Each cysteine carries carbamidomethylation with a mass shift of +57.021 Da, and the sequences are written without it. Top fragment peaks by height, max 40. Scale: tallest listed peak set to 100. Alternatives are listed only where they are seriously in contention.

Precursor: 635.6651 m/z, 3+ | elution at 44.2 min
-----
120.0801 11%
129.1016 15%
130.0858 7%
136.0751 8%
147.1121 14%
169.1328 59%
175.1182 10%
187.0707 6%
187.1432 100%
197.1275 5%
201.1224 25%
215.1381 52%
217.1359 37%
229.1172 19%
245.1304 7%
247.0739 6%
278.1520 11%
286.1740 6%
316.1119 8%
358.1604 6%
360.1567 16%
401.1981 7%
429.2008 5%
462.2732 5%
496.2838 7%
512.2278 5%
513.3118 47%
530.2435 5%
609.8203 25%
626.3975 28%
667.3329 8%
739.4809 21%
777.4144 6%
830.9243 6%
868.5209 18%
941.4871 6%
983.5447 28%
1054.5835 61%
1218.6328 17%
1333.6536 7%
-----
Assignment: LMDIVDPTDKTVDALMK (confidence 0.99)
PTMs: none | Formula: C82H141N19O28S2 | Cleavages seen: 8 of 16 | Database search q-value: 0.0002 | Residues the ladder does not order: L1-M2, I4-V5, P7-K10, T11-D13, A14-L15
Annotated peaks:
mz,ion
147.11,y1
278.15,y2
462.27,y4
777.41,y7
1218.63,y11
609.82,y11^2+
1333.65,y12
667.33,y12^2+
830.92,y15^2+
245.13,b2
360.16,b3
129.10,y1-H2O
130.09,y1-NH3
217.14,a2
Probably mixed in: TLADEILPQLR (2+), giving y1 175.12, b2 215.14, b3 286.17, b4 401.20, y4 513.31, b5 530.24, y5 626.40, y6 739.48, y7 868.52, y8 983.54, y9 1054.58

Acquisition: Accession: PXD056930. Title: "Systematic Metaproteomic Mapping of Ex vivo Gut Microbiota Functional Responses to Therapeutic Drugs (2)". Sample details: organism: human gut metagenome; material: feces (ex vivo cultured gut microbiota). Digestion enzyme: trypsin. Fragmentation: HCD; instrument: Orbitrap Exploris 480.